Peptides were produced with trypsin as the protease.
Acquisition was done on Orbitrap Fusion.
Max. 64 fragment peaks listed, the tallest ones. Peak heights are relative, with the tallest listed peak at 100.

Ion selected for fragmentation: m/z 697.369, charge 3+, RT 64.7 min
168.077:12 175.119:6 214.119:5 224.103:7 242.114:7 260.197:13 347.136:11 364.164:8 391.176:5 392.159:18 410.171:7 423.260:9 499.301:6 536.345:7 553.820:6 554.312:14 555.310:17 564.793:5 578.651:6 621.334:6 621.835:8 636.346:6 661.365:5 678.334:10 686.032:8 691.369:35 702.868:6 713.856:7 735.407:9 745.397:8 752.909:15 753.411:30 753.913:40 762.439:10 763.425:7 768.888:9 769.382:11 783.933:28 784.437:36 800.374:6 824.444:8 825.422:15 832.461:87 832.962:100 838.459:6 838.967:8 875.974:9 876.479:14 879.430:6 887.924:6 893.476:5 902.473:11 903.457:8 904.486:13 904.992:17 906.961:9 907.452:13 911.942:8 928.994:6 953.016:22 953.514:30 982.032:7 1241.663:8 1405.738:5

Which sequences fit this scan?
QGPGSPPPRPDLEPELYLK
Assignment confidence: 99%

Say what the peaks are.
y2 260.20
y3 423.26
y4 536.35
y6 762.44
y12++ 735.41
y13++ 783.93
y14++ 832.46
y15++ 875.97
y16++ 904.49
y17++ 953.02
b2-H2O 168.08
b5-NH3 410.17
b16-H2O++ 825.42
b17-H2O++ 906.96
b17-NH3++ 907.45
p-H2O+++ 691.37
int(PGS-H2O) 224.10
int(PGS) 242.11
y13++ iso1 784.44
y14++ iso1 832.96
y15++ iso1 876.48
y16++ iso1 904.99
y17++ iso1 953.51

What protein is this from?
Tapasin (A0A8D0SI13), residues 50 to 68 (not unique: other genes encoding it, 13).

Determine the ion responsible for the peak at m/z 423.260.
At m/z 423.260: y3, corresponding to the last 3 residues (YLK), charge 1+.

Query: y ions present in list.
y2, y3, y4, y6, y12, y13, y14, y15, y16 and y17.

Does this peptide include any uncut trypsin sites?
No, none.